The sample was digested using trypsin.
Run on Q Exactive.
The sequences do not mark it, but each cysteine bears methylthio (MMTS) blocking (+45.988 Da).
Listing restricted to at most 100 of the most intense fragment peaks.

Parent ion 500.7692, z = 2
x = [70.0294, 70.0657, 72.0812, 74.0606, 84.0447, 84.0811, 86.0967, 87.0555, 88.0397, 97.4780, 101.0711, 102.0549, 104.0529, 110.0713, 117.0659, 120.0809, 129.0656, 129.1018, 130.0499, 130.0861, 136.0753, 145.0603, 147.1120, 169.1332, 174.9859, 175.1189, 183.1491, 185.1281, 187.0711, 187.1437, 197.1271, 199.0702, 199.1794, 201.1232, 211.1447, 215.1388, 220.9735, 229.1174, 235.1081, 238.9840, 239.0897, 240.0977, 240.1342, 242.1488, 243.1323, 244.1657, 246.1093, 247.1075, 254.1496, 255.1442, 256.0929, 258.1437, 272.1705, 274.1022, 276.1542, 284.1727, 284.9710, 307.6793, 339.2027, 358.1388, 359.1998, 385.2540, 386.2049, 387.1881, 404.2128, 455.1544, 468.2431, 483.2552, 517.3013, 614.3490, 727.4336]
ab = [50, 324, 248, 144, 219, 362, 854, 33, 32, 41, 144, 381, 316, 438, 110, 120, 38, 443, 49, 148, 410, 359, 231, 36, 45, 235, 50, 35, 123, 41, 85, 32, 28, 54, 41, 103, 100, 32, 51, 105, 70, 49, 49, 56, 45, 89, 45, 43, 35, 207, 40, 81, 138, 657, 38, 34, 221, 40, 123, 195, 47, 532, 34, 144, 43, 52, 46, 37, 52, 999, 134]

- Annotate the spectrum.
  70.0657 [imm(P)]; 84.0447 [imm(E-H2O)]; 84.0811 [imm(K-NH3)]; 86.0967 [imm(L/I)]; 101.0711 [imm(Q)]; 102.0549 [imm(E)]; 117.0659 [a2]; 129.1018 [y1-H2O]; 130.0861 [y1-NH3]; 145.0603 [b2]; 147.1120 [y1]; 246.1093 [a3]; 256.0929 [b3-H2O]; 258.1437 [y2-H2O]; 274.1022 [b3]; 276.1542 [y2]; 307.6793 [y5^2+]; 339.2027 [internal PLQ]; 386.2049 [y3-H2O]; 387.1881 [b4]; 404.2128 [y3]; 468.2431 [internal PLQE]; 517.3013 [y4]; 614.3490 [y5]; 727.4336 [y6]

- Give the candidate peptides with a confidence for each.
  SGELPLQEK - confident

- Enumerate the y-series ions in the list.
  y1, y2, y3, y4, y5 and y6.